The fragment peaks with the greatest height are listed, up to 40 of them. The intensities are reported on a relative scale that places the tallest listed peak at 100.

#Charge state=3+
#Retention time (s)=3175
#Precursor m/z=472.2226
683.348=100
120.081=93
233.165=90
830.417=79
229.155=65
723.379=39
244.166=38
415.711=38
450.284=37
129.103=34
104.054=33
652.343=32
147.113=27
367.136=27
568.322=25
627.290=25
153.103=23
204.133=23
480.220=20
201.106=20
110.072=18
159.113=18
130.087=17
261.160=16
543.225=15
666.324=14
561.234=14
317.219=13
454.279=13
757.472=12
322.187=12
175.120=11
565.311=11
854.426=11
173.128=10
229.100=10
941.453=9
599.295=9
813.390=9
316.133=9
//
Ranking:
  PMSSASMASDFRK | 0.99
Modifications: none
Formula: C58H95N17O20S2
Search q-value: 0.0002
Interpreted peaks: 104.054 -> imm. M | 120.081 -> imm. F | 129.103 -> y1-H2O | 130.087 -> y1-NH3 | 147.113 -> y1 | 201.106 -> a2 | 229.100 -> b2 | 316.133 -> b3 | 450.284 -> y3 | 543.225 -> b6-H2O | 561.234 -> b6 | 565.311 -> y4 | 652.343 -> y5 | 723.379 -> y6 | 854.426 -> y7 | 941.453 -> y8

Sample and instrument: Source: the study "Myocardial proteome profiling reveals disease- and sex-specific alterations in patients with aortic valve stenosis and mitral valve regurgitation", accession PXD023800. Sample from Homo sapiens. Recorded for this sample: run type: pooled QC; method: Q Exactive HF-X, label-free data-dependent acquisition, unfractionated. Proteolytic enzyme: trypsin. Fragmentation was done with HCD.